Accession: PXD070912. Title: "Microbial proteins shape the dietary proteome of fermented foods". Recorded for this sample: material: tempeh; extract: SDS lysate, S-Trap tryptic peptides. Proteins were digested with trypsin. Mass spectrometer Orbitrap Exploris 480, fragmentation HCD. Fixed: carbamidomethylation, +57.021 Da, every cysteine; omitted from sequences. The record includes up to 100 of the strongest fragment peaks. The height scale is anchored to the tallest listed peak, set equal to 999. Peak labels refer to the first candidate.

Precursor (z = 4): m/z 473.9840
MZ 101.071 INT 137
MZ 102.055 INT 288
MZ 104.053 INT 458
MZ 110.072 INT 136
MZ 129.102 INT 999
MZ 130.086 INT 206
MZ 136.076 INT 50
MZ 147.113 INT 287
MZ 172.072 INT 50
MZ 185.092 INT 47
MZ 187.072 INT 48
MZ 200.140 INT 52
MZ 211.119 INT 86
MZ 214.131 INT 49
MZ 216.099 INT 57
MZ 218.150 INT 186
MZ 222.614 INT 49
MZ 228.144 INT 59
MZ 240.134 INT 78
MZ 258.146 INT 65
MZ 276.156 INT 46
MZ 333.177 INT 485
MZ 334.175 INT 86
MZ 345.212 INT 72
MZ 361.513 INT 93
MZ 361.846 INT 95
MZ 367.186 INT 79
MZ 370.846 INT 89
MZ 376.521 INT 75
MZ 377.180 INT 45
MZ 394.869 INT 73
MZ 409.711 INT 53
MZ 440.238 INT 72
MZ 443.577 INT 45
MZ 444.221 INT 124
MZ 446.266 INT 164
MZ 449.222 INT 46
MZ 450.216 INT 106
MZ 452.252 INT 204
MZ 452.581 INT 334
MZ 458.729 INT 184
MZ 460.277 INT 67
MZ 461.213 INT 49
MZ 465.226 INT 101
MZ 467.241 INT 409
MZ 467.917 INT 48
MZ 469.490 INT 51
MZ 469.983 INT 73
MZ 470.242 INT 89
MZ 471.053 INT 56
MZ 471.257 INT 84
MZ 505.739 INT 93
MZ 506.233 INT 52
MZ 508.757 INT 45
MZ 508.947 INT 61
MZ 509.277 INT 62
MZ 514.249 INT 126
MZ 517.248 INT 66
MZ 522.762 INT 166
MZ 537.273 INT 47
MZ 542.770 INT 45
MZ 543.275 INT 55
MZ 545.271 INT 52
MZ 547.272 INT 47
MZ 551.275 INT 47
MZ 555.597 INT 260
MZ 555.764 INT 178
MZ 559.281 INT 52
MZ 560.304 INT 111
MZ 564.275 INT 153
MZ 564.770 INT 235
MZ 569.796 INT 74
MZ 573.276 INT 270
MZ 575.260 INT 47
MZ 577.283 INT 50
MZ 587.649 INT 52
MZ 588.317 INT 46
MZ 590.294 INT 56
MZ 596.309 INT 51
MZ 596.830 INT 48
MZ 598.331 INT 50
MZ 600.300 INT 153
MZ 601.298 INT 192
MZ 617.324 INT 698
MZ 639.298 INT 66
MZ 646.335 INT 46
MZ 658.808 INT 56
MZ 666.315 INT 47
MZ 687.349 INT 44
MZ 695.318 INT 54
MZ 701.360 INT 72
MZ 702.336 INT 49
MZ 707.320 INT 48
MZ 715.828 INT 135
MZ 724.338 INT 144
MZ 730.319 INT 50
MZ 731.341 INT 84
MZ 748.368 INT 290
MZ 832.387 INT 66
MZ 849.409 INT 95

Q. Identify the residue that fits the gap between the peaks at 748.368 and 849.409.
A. The gap is 101.041, which matches threonine (T), residue mass 101.048.

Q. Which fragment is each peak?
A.
147.11: y1
276.16: y2
333.18: y3
446.27: y4
560.30: y5
617.32: y6
748.37: y7
849.41: y8
214.13: b2
444.22: b4
222.61: b4++
701.36: b6
458.73: b8++
522.76: b9++
573.28: b10++
724.34: b13++
129.10: y1-H2O
130.09: y1-NH3
258.15: y2-H2O
543.28: y5-NH3
600.30: y6-NH3
731.34: y7-NH3
832.39: y8-NH3
450.22: b8-NH3++
514.25: b9-NH3++
564.28: b10-H2O++
564.77: b10-NH3++
715.83: b13-NH3++
172.07: internal GN
187.07: internal GE
216.10: internal TN
101.07: immonium Q
102.06: immonium E
104.05: immonium M

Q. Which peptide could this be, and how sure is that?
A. GRTEEKTNQTMGNIGEK
Confidence: high

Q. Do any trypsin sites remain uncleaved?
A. Missed cleavages: 2; C-terminal to R2 and K6.

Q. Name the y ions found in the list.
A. y1, y2, y3, y4, y5, y6, y7 and y8.

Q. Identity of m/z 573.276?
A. m/z 573.276 represents b10++, namely the first 10 residues (GRTEEKTNQT), charge 2+.